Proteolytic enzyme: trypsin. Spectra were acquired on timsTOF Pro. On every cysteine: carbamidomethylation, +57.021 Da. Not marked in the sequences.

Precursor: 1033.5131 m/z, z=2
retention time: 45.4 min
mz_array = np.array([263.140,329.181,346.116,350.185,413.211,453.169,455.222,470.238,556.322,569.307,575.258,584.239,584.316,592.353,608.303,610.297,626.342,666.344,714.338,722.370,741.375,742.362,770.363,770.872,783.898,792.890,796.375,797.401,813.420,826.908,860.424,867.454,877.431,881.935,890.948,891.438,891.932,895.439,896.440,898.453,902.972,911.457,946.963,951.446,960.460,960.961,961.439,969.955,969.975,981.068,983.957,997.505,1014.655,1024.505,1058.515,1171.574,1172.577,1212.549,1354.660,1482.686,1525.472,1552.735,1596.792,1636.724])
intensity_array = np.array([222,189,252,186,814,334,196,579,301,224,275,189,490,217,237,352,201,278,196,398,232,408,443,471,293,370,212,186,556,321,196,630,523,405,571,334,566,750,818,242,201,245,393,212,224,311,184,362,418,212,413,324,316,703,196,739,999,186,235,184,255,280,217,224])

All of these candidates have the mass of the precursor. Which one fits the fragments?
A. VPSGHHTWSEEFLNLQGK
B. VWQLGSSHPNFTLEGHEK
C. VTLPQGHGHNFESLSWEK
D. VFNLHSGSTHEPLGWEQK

VWQLGSSHPNFTLEGHEK (B). Matched b and y ions per candidate: 3 for A, 14 for B, 2 for C and 3 for D.

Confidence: very strong
Fragment assignments: 413.211 y3 | 470.238 y4 | 556.322 a5 | 584.316 b5 | 770.363 y14^2 | 770.872 y14^2 iso1 | 796.375 y7-NH3 | 813.420 y7 | 826.908 y15^2 | 877.431 b8-H2O | 881.935 y16-H2O^2 | 890.948 y16^2 | 895.439 b8 | 896.440 b8 iso1 | 951.446 b17-H2O^2 | 960.460 y8 | 983.957 y17^2 | 1024.505 precursor-H2O^2 | 1171.574 y10 | 1172.577 y10 iso1 | 1354.660 b12 | 1482.686 y13 | 1596.792 b14